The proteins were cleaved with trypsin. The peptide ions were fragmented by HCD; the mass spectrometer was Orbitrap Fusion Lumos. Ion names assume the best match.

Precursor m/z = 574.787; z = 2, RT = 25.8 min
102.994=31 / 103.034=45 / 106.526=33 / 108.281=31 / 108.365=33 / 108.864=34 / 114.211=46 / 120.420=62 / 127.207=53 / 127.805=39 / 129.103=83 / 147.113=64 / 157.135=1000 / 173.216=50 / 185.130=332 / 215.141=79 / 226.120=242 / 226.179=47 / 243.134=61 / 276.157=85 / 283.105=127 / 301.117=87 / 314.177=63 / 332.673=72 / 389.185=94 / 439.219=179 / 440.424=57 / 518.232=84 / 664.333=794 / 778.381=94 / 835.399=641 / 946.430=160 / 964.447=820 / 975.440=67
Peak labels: y1 147.113, y2 276.157, y3 439.219, y5 664.333, y5^2 332.673, y6 778.381, y7 835.399, y8 964.447, b2 185.130, b3 314.177, y1-H2O 129.103, y8-H2O 946.430, a2 157.135, int LE-CO 215.141, int PQ 226.120, int LE 243.134, int EGN-H2O 283.105, int EGN 301.117, int PQY 389.185, int PQYE 518.232
Match: ALEGNPQYEK [very high]
Mods: none
Calculated mass: 1147.5510 Da
Explained intensity: 89%
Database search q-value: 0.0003
Observed mass: 1147.559 Da
Order not fixed by the main ion series: A1-L2, P6-Q7